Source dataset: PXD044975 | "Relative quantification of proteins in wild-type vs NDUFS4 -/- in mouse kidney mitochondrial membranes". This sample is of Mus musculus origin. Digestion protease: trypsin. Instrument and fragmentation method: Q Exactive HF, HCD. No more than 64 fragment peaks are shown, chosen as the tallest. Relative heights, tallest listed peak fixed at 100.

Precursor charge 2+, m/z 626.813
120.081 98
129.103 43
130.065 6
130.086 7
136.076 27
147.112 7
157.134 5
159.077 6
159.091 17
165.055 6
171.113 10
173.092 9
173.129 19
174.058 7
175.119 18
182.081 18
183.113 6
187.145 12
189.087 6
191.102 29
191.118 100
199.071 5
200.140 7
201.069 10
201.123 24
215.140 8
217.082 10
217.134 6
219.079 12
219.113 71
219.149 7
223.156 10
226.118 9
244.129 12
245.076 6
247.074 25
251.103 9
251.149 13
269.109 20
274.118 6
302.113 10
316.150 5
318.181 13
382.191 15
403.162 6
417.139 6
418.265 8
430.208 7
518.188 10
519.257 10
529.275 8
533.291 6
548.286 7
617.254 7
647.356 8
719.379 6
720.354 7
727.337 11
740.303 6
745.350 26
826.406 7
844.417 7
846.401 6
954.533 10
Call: AFVTDWDKVTA
Assignment confidence: near certain
Modified residues: none | Intensity explained: 42% | Protein: ATPase family AAA domain-containing protein 3A (Atad3a, Q925I1) | Organism: Mus musculus | Measured neutral mass: 1251.611 Da | Termini: one end was not made by the enzyme | Residues whose order the peaks leave open: A1-F2, T4-W6, K8-V9, T10-A11
Identified fragments:
120.081 98 immonium F
129.103 43 n/a
130.065 6 n/a
130.086 7 n/a
136.076 27 n/a
147.112 7 n/a
157.134 5 n/a
159.077 6 n/a
159.091 17 immonium W
165.055 6 n/a
171.113 10 n/a
173.092 9 y2-H2O
173.129 19 n/a
174.058 7 n/a
175.119 18 n/a
182.081 18 n/a
183.113 6 n/a
187.145 12 n/a
189.087 6 n/a
191.102 29 y2
191.118 100 a2
199.071 5 n/a
200.140 7 n/a
201.069 10 n/a
201.123 24 n/a
215.140 8 n/a
217.082 10 n/a
217.134 6 n/a
219.079 12 n/a
219.113 71 b2
219.149 7 n/a
223.156 10 n/a
226.118 9 n/a
244.129 12 n/a
245.076 6 n/a
247.074 25 n/a
251.103 9 n/a
251.149 13 n/a
269.109 20 n/a
274.118 6 n/a
302.113 10 n/a
316.150 5 VTD internal
318.181 13 b3
382.191 15 n/a
403.162 6 TDW internal
417.139 6 DWD internal
418.265 8 y4
430.208 7 WDK internal
518.188 10 TDWD internal
519.257 10 n/a
529.275 8 WDKV internal
533.291 6 y5
548.286 7 n/a
617.254 7 n/a
647.356 8 n/a
719.379 6 n/a
720.354 7 n/a
727.337 11 n/a
740.303 6 n/a
745.350 26 n/a
826.406 7 n/a
844.417 7 n/a
846.401 6 n/a
954.533 10 n/a